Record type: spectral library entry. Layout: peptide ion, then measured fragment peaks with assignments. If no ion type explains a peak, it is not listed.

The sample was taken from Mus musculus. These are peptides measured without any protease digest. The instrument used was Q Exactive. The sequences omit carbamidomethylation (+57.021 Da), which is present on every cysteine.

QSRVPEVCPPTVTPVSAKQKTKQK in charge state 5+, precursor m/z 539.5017
101.070=9 a1
102.055=13 imm E
129.102=100 y1-H2O
133.043=29 imm C(cam)
147.113=7 y1
257.160=7 y2-H2O
278.150=28 PPT-H2O internal
296.160=13 PPT internal
471.268=7 b4
496.273=13 PPTVT internal
573.357=10 y10^2
666.832=8 b12-H2O^2
680.336=30 b6-NH3
697.361=32 b6
721.944=10 y13^2
760.468=10 y6
772.453=10 y14^2
778.423=13 b7-H2O
779.403=21 b7-NH3
796.433=37 b7
928.463=7 a8
938.451=19 b8-H2O
939.433=13 b8-NH3
956.460=82 b8
1046.637=46 y9
1225.734=13 y11-NH3
1233.586=35 b11-H2O
1242.751=47 y11
1343.799=57 y12
1640.961=40 y15
1720.016=35 y16-H2O
1738.031=57 y16
Match confidence: 99%

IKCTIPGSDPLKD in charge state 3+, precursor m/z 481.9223
242.185=14 b2
243.131=12 b4-H2O^2
262.139=36 y2
472.277=54 y4
475.273=14 a4
503.260=20 b4
722.377=11 precursor^2
731.356=20 y7
810.404=13 y8-H2O
828.411=100 y8
Match confidence: 99%

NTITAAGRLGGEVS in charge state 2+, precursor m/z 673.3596
102.055=13 imm E
143.081=7 AA internal
171.112=7 LG internal
173.092=6 TA internal
187.143=6 TI-CO internal
188.102=19 a2
197.128=6 TI-H2O internal
198.087=19 b2-H2O
199.072=6 b2-NH3
205.118=7 y2
215.139=17 TI internal
216.098=42 b2
311.171=19 b3-H2O
329.182=13 b3
774.409=31 y8
785.428=6 b8
845.446=37 y9
916.483=42 y10
1017.530=100 y11
1130.612=26 y12
1141.592=23 b12
Match confidence: 99%

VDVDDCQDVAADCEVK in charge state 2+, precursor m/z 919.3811
101.070=7 imm Q
129.102=26 y1-H2O
130.086=8 y1-NH3
133.043=13 imm C(cam)
147.112=12 y1
187.107=19 a2
215.102=52 b2
246.180=15 y2
276.064=9 DC internal
289.094=7 CQ internal
290.080=5 CE internal
314.169=7 b3
330.128=18 DVD internal
375.223=5 y3
391.089=8 DDC internal
404.121=11 DCQ internal
405.106=6 DCE internal
429.196=8 b4
445.153=10 DVDD internal
476.140=6 ADCE internal
519.146=7 DDCQ internal
535.251=37 y4
544.222=7 b5
650.277=34 y5
721.314=48 y6
792.353=100 y7
832.307=6 b7
891.421=34 y8
947.327=7 b8
1006.445=44 y9
1117.479=16 y10-NH3
1134.499=14 y10
1294.539=17 y11
1409.552=11 y12
1524.595=15 y13
Match confidence: 99%